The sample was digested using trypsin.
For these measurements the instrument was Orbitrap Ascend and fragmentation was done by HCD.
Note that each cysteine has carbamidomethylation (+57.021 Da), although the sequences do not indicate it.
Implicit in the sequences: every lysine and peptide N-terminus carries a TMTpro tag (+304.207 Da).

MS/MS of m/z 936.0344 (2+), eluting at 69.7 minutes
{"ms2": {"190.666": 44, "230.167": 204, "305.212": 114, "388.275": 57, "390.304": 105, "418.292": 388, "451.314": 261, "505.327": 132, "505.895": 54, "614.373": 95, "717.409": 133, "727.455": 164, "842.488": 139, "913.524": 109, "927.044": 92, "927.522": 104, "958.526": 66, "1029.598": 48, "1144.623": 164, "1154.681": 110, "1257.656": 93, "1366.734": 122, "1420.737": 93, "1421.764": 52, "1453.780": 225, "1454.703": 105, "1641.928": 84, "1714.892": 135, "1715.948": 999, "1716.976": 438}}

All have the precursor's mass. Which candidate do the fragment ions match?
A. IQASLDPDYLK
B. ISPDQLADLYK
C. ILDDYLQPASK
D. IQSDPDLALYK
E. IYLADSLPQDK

B fits best. For the b and y ions, the match counts are 8 for A, 14 for B, 4 for C, 7 for D and 4 for E.

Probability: 0.99
Ions assigned: 451.31 (y1), 614.37 (y2), 727.46 (y3), 842.49 (y4), 913.52 (y5), 1154.68 (y7), 1366.73 (y9), 1453.78 (y10), 418.29 (b1), 505.33 (b2), 717.41 (b4), 1029.60 (b7), 1144.62 (b8), 1420.74 (b10), 390.30 (a1), 927.04 (precursor-18^2), 927.52 (precursor-17^2), 305.21 (intact tag)